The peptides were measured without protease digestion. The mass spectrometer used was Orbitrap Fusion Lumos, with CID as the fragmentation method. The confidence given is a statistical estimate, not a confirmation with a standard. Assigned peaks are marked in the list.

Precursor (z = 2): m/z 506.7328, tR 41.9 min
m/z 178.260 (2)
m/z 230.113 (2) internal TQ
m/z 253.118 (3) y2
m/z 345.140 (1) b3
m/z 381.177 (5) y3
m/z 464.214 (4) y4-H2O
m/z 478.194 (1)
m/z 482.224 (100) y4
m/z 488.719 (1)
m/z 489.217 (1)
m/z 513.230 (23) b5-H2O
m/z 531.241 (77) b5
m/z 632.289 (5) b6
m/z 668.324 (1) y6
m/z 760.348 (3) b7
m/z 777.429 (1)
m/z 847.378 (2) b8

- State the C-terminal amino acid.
  Phenylalanine, i.e. F.

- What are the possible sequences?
  SEQSVTQSF
ID confidence: near certain, 99%

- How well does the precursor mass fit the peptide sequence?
  Computed m/z 506.7327, giving +0.1 ppm error.

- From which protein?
  GTPase IMAP family member 8 (GIMAP8, Q8ND71), residues 278 to 286.

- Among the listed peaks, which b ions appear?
  b3, b5, b6, b7 and b8.